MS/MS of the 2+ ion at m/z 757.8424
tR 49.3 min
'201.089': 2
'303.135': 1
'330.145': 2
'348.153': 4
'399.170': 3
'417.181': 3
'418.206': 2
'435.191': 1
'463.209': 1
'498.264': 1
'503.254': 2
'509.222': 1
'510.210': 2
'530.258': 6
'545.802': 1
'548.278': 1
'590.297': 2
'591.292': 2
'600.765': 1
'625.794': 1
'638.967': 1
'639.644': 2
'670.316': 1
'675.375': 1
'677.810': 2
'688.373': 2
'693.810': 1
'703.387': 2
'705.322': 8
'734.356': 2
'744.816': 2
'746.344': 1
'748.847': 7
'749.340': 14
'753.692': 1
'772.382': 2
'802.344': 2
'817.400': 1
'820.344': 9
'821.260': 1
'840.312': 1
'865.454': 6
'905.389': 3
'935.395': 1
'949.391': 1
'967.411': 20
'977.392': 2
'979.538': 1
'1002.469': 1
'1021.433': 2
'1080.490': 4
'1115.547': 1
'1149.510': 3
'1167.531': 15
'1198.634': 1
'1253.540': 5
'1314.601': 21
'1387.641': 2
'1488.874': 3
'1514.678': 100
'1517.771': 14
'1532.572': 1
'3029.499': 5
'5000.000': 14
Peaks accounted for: y5 (590.297); y6 +D (705.322); y7 +D (820.344); y8 +F (967.411); y9 +L (1080.490); y10 +S (1167.531); y11 +F (1314.601); b2 +EA (201.089); b3 +F (348.153); b4 +S (435.191); b5 +L (548.278); b11 (1253.540); y7-H2O (802.344); y8-H2O (949.391); y10-H2O (1149.510); b3-H2O (330.145); b4-H2O (417.181); b5-H2O (530.258); parent-H2O++ (748.847); parent-NH3++ (749.340); parent (1514.678)
Match: EAFSLFDDRGDDK
Posterior probability: 99%
Modifications: none | Precursor error: +1.2 ppm | Share of listed intensity explained: 70% | Bonds covered: 8 of 12 | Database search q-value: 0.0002 | Precursor neutral mass: 1513.670 Da

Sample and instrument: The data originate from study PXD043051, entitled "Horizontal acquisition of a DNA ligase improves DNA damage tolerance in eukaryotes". The sample was obtained from Adineta vaga. Experimental condition: material: whole animal soluble protein extract. Digestion enzyme: trypsin. What were the spectra measured on? timsTOF Pro.